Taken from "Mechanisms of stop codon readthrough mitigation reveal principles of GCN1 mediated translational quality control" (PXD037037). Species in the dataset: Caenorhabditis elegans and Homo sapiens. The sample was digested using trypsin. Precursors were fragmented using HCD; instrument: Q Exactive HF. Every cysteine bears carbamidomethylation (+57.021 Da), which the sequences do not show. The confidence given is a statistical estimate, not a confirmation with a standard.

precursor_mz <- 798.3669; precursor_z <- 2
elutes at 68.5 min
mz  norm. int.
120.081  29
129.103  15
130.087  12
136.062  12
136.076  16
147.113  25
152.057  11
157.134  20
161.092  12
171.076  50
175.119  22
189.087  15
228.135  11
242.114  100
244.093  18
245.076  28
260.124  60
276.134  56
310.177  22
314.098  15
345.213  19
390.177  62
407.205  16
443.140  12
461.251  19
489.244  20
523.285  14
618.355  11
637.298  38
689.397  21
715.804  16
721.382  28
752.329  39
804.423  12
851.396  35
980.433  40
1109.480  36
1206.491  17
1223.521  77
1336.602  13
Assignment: TSAINEEVDTETMR (0.99)
Modified residues: none | Molecular formula: C63H106N18O28S | Mass error: +3.0 ppm | Share of listed intensity explained: 60% | Bonds covered: 10 of 13 | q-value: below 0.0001 | Precursor neutral mass: 1594.719 Da
Matched peaks: a2 = 161.092, b2-18 = 171.076, y1 = 175.119, b2 = 189.087, internal-IN = 228.135, b3-18 = 242.114, internal-NE = 244.093, b3 = 260.124, y3-17 = 390.177, y3 = 407.205, y5 = 637.298, y6 = 752.329, y7 = 851.396, y8 = 980.433, y9 = 1109.480, y10-17 = 1206.491, y10 = 1223.521, y11 = 1336.602